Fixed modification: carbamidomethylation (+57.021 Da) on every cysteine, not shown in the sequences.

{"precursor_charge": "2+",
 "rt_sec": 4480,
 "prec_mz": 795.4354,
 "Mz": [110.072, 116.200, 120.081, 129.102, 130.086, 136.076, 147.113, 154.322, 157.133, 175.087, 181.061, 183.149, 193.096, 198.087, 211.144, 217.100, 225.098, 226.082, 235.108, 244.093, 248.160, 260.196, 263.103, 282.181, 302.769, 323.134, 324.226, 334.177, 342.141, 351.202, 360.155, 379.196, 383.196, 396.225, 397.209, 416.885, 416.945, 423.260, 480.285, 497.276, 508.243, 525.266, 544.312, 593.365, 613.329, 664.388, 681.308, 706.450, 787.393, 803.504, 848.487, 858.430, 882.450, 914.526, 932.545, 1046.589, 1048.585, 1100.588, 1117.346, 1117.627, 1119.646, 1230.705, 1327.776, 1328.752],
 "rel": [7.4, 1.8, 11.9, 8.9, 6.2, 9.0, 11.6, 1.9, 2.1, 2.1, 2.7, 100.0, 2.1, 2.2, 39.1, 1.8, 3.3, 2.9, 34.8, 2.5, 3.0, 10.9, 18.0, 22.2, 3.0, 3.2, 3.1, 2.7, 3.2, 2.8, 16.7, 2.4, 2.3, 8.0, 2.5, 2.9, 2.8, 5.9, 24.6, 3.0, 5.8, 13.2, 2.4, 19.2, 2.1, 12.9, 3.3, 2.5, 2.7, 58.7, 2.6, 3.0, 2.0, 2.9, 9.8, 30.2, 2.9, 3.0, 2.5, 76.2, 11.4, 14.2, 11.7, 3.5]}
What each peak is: 147.113 = y1 | 260.196 = y2 | 423.260 = y3 | 480.285 = y4 | 593.365 = y5 | 706.450 = y6 | 803.504 = y7 | 932.545 = y8 | 1046.589 = y9 | 1117.627 = y10 | 1230.705 = y11 | 1327.776 = y12 | 664.388 = y12^2 | 263.103 = b2 | 360.155 = b3 | 129.102 = y1-H2O | 130.086 = y1-NH3 | 914.526 = y8-H2O | 1100.588 = y10-NH3 | 342.141 = b3-H2O | 235.108 = a2 | 183.149 = internal PI-CO | 211.144 = internal PI | 226.082 = internal NE-H2O | 244.093 = internal NE | 282.181 = internal PIA | 324.226 = internal PIL | 334.177 = internal LGY | 396.225 = internal PIAN | 525.266 = internal PIANE | 544.312 = internal PILGY | 120.081 = immonium F | 136.076 = immonium Y
Top hit: DFPIANEPILGYLK 0.99
PTMs: none
Calculated mass: 1588.8501 Da
Backbone bonds with an ion: 12 of 13
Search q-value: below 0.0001
Species: Drosophila melanogaster
Measured neutral mass: 1588.856 Da

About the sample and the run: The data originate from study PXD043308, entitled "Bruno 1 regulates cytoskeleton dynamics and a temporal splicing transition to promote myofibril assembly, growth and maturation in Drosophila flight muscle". The sample comes from Drosophila melanogaster. Conditions of this sample: material: flight muscle. Proteins were cut into peptides with trypsin. The instrument was Q Exactive HF, and the fragmentation method was HCD.